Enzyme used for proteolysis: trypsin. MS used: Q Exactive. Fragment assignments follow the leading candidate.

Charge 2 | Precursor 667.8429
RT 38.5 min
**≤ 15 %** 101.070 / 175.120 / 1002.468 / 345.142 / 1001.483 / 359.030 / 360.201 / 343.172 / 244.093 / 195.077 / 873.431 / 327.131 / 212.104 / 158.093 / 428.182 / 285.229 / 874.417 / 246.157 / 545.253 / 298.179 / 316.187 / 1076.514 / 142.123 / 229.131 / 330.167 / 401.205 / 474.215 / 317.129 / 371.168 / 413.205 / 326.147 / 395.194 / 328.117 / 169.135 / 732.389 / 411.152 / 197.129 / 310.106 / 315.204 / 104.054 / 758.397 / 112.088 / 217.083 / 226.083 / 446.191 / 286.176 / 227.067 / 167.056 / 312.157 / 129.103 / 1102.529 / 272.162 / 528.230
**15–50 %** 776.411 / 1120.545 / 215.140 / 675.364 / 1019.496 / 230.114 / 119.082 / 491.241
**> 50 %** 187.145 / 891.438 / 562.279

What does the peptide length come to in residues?
It contains 12 residues.

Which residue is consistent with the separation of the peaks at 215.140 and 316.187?
Between the peaks lies a gap of 101.047, matching threonine (T), for which the residue mass is 101.048.

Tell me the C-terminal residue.
The residue is arginine (R).

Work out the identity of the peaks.
y1 175.120 | y2 246.157 | y3 360.201 | y4 491.241 | y5 562.279 | y6 675.364 | y7 776.411 | y8 891.438 | y9 1019.496 | y10 1120.545 | b2 215.140 | b3 316.187 | y1-NH3 158.093 | y2-NH3 229.131 | y3-NH3 343.172 | y4-NH3 474.215 | y5-NH3 545.253 | y7-H2O 758.397 | y8-H2O 873.431 | y8-NH3 874.417 | y9-H2O 1001.483 | y9-NH3 1002.468 | y10-H2O 1102.529 | b2-H2O 197.129 | b3-H2O 298.179 | a2 187.145 | int TQ-H2O 212.104 | int DT 217.083 | int TQ 230.114 | int QD 244.093 | int TIA 286.176 | int DTI-H2O 312.157 | int AMN 317.129 | int TQD-H2O 327.131 | int DTI 330.167 | int TQD 345.142 | int DTIA 401.205 | int TQDT 446.191 | immonium M 104.054 | immonium R-NH3 112.088

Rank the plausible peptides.
TLTQDTIAMNAR - 99%

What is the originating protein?
Glucosamine-6-phosphate deaminase (nagB, A0AA87TEQ3, Treponema medium), residues 161 to 172.

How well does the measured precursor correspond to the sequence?
With a calculated m/z of 667.8403, the error comes to +3.9 ppm.

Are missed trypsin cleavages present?
There are none.

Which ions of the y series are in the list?
y1, y2, y3, y4, y5, y6, y7, y8, y9 and y10.